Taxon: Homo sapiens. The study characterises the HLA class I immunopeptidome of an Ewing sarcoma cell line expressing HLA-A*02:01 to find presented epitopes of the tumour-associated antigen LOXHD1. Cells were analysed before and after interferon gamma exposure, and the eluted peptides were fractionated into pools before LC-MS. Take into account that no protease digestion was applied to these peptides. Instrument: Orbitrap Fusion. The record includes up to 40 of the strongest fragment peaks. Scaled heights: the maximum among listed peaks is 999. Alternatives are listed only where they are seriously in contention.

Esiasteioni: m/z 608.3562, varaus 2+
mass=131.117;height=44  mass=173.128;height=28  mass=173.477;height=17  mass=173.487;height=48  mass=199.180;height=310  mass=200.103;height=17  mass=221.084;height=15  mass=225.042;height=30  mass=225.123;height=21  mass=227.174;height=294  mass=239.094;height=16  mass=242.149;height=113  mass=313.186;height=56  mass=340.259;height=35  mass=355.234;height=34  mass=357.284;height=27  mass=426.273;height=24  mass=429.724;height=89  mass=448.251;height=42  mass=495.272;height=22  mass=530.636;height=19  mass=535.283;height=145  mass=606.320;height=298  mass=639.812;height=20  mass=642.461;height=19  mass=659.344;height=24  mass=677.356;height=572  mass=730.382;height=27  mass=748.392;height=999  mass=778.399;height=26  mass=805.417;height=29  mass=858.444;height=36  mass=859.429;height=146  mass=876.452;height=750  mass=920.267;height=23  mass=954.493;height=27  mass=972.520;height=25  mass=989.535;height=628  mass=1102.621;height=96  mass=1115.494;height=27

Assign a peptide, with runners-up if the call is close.
ILLQAAASTTRA, 0.99

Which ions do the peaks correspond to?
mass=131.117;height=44 [unassigned]  mass=173.128;height=28 [unassigned]  mass=173.477;height=17 [unassigned]  mass=173.487;height=48 [unassigned]  mass=199.180;height=310 [a2]  mass=200.103;height=17 [internal-QA]  mass=221.084;height=15 [unassigned]  mass=225.042;height=30 [unassigned]  mass=225.123;height=21 [unassigned]  mass=227.174;height=294 [b2]  mass=239.094;height=16 [unassigned]  mass=242.149;height=113 [internal-LQ]  mass=313.186;height=56 [internal-LQA]  mass=340.259;height=35 [b3]  mass=355.234;height=34 [internal-LLQ]  mass=357.284;height=27 [unassigned]  mass=426.273;height=24 [internal-LLQA]  mass=429.724;height=89 [y9-H2O++]  mass=448.251;height=42 [y4]  mass=495.272;height=22 [y10++]  mass=530.636;height=19 [unassigned]  mass=535.283;height=145 [y5]  mass=606.320;height=298 [y6]  mass=639.812;height=20 [unassigned]  mass=642.461;height=19 [unassigned]  mass=659.344;height=24 [y7-H2O]  mass=677.356;height=572 [y7]  mass=730.382;height=27 [y8-H2O]  mass=748.392;height=999 [y8]  mass=778.399;height=26 [unassigned]  mass=805.417;height=29 [unassigned]  mass=858.444;height=36 [y9-H2O]  mass=859.429;height=146 [y9-NH3]  mass=876.452;height=750 [y9]  mass=920.267;height=23 [unassigned]  mass=954.493;height=27 [unassigned]  mass=972.520;height=25 [unassigned]  mass=989.535;height=628 [y10]  mass=1102.621;height=96 [y11]  mass=1115.494;height=27 [unassigned]

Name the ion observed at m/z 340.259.
m/z 340.259 is labelled b3, which refers to the first 3 residues (ILL), charge 1+.

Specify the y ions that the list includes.
y4, y5, y6, y7, y8, y9, y10 and y11.

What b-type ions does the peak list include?
b2 and b3.